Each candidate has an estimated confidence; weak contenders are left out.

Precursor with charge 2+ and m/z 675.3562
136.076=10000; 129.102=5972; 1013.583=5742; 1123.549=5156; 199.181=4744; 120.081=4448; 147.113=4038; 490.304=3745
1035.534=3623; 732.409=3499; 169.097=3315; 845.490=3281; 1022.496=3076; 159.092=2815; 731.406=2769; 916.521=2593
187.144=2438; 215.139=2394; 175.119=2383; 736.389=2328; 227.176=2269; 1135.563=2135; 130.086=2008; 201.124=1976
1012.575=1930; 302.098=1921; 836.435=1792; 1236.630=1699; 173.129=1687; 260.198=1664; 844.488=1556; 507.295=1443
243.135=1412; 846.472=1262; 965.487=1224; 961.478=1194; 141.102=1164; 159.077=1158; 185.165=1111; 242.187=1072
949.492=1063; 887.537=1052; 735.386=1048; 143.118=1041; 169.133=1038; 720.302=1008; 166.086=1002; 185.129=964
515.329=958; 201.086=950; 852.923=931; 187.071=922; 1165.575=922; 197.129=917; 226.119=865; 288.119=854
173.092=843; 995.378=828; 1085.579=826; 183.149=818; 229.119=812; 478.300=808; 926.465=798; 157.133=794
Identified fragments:
- 147.113: y1 +K
- 260.198: y2 +L
- 478.300: y4 +AF
- 736.389: y6 +EE
- 949.492: y8 +NV
- 1135.563: y10 +GE
- 215.139: b2 +LT
- 129.102: y1-H2O
- 130.086: y1-NH3
- 242.187: y2-H2O
- 197.129: b2-H2O
- 187.144: a2
- 120.081: immonium F
Top candidate: LTGENVEEAFLK
Conf.: high
Modifications: none; Error: +7.7 ppm; Share of listed intensity explained: 24%; Measured neutral mass: 1348.698 Da; Specificity: one end was not made by the enzyme; Order not fixed by the main ion series: L1-T2, G3-E4, N5-V6, A9-F10

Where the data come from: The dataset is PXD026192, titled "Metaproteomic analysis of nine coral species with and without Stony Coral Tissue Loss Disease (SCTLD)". Metaproteomic survey of the coral holobiont in nine reef-building coral species sampled as apparently healthy colonies or colonies with Stony Coral Tissue Loss Disease (SCTLD), to find molecular traits of disease progression shared across species. The runs here cover six species. The sample: organism: Pseudodiploria strigosa; material: coral nubbin (tissue with skeleton). Protease: trypsin. Instrument: Orbitrap Fusion Lumos.